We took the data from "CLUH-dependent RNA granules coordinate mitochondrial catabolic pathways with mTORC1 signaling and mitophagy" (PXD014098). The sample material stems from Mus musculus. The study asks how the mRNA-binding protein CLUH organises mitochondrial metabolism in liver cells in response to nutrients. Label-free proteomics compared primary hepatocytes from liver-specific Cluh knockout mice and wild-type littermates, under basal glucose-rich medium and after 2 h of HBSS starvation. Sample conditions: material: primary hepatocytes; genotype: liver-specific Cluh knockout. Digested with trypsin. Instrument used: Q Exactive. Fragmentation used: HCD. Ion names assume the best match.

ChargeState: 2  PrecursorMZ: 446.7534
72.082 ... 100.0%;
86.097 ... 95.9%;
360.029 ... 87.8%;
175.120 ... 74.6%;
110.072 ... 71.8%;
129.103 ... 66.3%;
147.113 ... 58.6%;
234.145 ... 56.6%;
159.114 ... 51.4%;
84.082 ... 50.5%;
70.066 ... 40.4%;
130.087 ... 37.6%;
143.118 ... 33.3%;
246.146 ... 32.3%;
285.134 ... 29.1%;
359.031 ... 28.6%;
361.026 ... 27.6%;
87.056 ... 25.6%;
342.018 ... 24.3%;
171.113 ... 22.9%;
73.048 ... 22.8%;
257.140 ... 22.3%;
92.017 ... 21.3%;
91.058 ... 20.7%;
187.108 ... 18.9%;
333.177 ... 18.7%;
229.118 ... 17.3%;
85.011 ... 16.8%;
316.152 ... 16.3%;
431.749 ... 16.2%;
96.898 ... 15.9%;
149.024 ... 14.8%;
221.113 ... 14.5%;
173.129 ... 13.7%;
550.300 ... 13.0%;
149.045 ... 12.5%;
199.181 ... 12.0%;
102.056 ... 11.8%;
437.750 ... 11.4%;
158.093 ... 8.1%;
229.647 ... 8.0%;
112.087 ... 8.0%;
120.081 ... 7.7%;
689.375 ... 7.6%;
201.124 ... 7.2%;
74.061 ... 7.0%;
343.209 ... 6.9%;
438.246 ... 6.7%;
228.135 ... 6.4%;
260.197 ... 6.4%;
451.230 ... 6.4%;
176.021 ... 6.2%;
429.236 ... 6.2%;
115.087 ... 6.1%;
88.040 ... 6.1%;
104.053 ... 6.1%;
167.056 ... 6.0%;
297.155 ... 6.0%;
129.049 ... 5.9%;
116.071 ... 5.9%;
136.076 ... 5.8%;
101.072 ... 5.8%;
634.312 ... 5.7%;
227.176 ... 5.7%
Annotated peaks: {"175.120": "y1", "451.230": "y3", "550.300": "y4", "187.108": "b2", "343.209": "b3", "158.093": "y1-NH3", "689.375": "y5-NH3", "159.114": "a2", "437.750": "precursor-H2O 2+", "438.246": "precursor-NH3 2+", "72.082": "imm. V", "102.056": "imm. E", "112.087": "imm. R-NH3", "120.081": "imm. F"}
Top candidate: SVRVFER - good, 95%
Calculated mass: 891.4926 Da; Share of listed intensity explained: 22%; Cleavages seen: 4 of 6; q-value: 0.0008; Neutral mass: 891.492 Da